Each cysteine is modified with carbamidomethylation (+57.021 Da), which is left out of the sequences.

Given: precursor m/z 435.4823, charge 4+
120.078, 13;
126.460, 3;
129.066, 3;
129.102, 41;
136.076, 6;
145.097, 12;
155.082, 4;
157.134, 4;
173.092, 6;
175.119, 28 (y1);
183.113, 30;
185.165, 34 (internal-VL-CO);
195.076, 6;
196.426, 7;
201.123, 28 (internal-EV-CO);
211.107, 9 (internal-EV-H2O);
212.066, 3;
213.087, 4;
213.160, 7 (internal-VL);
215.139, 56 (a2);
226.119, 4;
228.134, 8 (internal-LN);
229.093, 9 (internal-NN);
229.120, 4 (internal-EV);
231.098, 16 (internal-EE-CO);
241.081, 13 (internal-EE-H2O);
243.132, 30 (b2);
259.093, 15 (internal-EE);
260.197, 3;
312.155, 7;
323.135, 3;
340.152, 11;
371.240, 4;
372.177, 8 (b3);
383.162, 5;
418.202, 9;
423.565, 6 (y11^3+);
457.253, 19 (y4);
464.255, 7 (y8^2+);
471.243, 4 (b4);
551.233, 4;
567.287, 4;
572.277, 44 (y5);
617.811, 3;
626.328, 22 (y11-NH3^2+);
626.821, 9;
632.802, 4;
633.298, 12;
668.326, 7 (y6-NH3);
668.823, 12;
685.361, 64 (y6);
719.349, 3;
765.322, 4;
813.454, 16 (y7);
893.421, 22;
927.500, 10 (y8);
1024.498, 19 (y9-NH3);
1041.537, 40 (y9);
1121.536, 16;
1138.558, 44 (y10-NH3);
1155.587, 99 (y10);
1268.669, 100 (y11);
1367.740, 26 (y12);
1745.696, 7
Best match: IEEVLNNNKLDN(-17.03)GKR - moderate

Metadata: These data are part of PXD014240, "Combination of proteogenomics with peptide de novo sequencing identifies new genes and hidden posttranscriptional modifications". The sample material stems from Sordaria macrospora. Experimental condition: strain: R19027 (wild type); genotype: wild type; genome: PRJNA391581; material: mycelium; time: 7 days; medium: BMM liquid medium; method: trypsin digestion, pH 8. The peptides come from proteins digested with trypsin.